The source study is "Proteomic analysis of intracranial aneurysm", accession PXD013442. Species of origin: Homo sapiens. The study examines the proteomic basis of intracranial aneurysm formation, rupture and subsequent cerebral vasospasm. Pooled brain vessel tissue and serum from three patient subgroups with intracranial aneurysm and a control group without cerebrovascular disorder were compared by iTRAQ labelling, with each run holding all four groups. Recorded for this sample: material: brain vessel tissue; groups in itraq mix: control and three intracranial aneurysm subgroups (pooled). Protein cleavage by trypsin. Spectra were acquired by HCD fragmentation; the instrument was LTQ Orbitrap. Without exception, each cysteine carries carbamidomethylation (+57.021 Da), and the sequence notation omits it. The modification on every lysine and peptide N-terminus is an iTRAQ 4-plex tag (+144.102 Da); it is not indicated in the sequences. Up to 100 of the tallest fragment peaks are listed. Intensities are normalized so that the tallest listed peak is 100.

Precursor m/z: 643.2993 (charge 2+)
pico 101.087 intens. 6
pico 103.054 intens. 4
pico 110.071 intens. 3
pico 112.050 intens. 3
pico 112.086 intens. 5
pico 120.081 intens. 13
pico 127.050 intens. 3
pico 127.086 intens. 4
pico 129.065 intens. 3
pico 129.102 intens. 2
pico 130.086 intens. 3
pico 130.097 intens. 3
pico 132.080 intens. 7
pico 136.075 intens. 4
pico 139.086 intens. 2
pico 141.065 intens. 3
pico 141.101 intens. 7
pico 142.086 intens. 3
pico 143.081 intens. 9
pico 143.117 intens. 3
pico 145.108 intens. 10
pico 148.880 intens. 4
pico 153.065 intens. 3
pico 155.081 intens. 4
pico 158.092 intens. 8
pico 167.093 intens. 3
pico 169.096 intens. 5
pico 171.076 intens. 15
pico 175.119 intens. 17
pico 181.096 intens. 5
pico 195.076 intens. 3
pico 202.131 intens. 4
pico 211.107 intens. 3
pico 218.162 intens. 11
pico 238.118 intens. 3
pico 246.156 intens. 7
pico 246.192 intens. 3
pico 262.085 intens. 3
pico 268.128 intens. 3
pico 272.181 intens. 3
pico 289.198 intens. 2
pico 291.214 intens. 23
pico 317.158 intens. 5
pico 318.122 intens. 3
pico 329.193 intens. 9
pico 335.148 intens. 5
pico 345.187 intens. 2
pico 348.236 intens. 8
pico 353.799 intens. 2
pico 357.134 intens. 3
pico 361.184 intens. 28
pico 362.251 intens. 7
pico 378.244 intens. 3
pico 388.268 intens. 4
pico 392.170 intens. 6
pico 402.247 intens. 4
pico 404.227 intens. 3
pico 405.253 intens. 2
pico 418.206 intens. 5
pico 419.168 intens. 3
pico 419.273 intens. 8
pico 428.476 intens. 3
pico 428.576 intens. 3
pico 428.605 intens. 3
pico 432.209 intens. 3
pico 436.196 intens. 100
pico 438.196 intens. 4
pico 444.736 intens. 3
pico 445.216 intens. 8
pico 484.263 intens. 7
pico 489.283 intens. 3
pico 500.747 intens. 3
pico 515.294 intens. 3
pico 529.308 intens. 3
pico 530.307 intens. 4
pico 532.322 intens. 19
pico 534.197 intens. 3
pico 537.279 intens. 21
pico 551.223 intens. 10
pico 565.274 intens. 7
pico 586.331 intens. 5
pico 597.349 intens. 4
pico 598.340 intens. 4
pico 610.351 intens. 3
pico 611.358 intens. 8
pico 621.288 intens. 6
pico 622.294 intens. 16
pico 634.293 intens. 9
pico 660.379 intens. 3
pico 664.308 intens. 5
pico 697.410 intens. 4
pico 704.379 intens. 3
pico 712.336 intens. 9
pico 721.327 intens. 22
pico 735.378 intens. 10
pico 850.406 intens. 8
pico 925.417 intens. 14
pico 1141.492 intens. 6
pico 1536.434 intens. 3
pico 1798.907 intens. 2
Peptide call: TDGFGIDTCR
Confidence: 0.99
Modified residues: only the fixed ones
Elemental formula: C50[13C]3H84N15[15N]O19S
Monoisotopic mass: 1284.5890 Da
Precursor error: -3.9 ppm
Explained intensity: 49%
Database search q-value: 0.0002
Neutral mass: 1284.584 Da
Assigned peaks:
175.119,y1
335.148,y2
436.196,y3
551.223,y4
664.308,y5
721.327,y6
925.417,y8
246.156,b1
361.184,b2
418.206,b3
565.274,b4
622.294,b5
735.378,b6
850.406,b7
158.092,y1-NH3
318.122,y2-NH3
419.168,y3-NH3
534.197,y4-NH3
218.162,a1
537.279,a4
634.293,precursor-H2O++
262.085,int. TC
112.086,Imm-R-NH3
120.081,Imm-F
145.108,whole tag